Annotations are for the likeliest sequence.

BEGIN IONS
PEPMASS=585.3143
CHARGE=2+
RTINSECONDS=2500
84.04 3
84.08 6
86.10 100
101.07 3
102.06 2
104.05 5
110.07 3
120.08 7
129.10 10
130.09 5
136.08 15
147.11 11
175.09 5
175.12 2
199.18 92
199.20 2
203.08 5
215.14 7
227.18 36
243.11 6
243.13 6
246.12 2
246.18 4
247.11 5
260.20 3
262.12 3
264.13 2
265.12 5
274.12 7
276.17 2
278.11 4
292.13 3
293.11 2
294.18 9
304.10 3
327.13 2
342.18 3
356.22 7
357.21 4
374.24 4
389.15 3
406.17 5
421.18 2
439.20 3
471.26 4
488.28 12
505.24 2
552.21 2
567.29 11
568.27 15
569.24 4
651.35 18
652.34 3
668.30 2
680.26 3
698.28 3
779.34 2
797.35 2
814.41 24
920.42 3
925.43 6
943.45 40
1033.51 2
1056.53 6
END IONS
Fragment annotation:
y1: 147.11
y2: 246.18
y3: 374.24
y4: 488.28
y5: 651.35
y6: 814.41
y7: 943.45
y8: 1056.53
b2: 227.18
y1-H2O: 129.10
y1-NH3: 130.09
y3-NH3: 357.21
y4-NH3: 471.26
y7-H2O: 925.43
a2: 199.18
NQ internal: 243.11
EY-CO internal: 265.12
YN internal: 278.11
EY internal: 293.11
YY internal: 327.13
NQV internal: 342.18
YNQV internal: 505.24
YYNQ internal: 569.24
imm E-H2O: 84.04
imm K-NH3: 84.08
imm L/I: 86.10
imm Q: 101.07
imm E: 102.06
imm Y: 136.08
Assignment: LLEYYNQVK
Match confidence: almost certain, 99%
Alternative assignments: n/a
Modified residues: none | Chemical formula: C55H84N12O16 | Monoisotopic mass: 1168.6128 Da | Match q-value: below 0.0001 | Observed mass: 1168.614 Da | Order not fixed by the main ion series: none

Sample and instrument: Organism(s): Maribacter sp. MAR_2009_72. Sample conditions: strain: MAR_2009_72 (DSM 29384); material: cells; medium: HaHa_100V with 0.3 g/L casamino acids; treatment: galactose; dose: 2 g/L; time: harvest at OD600 0.25. Digestion enzyme: trypsin. Mass spectrometer: Q Exactive HF. Fragmentation method: HCD.